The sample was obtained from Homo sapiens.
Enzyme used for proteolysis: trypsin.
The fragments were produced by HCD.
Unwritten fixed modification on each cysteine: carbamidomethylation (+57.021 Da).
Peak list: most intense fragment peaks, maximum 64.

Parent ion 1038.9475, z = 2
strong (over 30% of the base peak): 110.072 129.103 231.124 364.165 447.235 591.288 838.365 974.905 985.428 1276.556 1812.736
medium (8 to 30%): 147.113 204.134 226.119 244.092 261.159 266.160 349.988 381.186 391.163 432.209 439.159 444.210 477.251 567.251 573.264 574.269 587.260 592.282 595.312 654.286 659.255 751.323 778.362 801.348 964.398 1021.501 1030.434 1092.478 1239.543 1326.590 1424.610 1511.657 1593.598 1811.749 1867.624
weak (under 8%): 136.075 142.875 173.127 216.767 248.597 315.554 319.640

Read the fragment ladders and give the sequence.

Precursor neutral mass is 2075.880 Da (m/z 1038.9475, charge state 2+).

Reading the y ions from the C-terminus, with water plus a proton (19.018) as the start:
y1 147.113: +128.095 = K
y2 204.134: +57.021 = G
y3 364.165: +160.031 = C(+57.02)
y4 477.251: +113.086 = L/I
y5 591.288: +114.037 = N
y6 751.323: +160.035 = C(+57.02)
y7 838.365: +87.042 = S
y8 985.428: +147.063 = F
y10 1276.556: +291.128 = a gap that could be Q + Y
y? 1811.749: +535.193 = unidentified residues
MH+ exceeds the last y ion by 265.14, corresponding to a gap that could be H + K

Start at 1.007 (a proton) and follow the b series from the N-terminus:
b2 266.160: +265.153 = a gap that could be H + K
b3 381.186: +115.026 = D
b? 567.251: +186.065 = a gap that could be W, or A + D, or E + G
b? 654.286: +87.035 = S
b? 801.348: +147.062 = F
b? 964.398: +163.050 = Y
b? 1239.543: +275.145 = a gap that could be F + K, or F + Q, or K + M(+15.99)
b? 1326.590: +87.047 = S

Given the precursor mass, the b ion at 964.398 and the y ion at 985.428 break bonds that are 128.07 apart: Q

Putting the steps together: [gap 265.153]D[gap 186.065]SFYQFSCNLCGK. This is not a full sequence. Each L may be isoleucine.

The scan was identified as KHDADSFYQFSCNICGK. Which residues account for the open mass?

Gap 265.153 -> KH (265.154)
Gap 186.065 -> AD (186.064)
The whole peptide comes to 2075.883 Da, against 2075.880 measured.

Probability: 99%
Ions assigned: 110.072 Imm-H, 129.103 y1-H2O, 136.075 Imm-Y, 147.113 y1, 204.134 y2, 266.160 b2, 364.165 y3, 381.186 b3, 439.159 int. HDAD, 477.251 y4, 567.251 b5, 574.269 y5-NH3, 591.288 y5, 654.286 b6, 751.323 y6, 801.348 b7, 838.365 y7, 964.398 b8, 974.905 y16++, 985.428 y8, 1030.434 precursor-NH3++, 1092.478 b9, 1239.543 b10, 1276.556 y10, 1326.590 b11, 1811.749 y15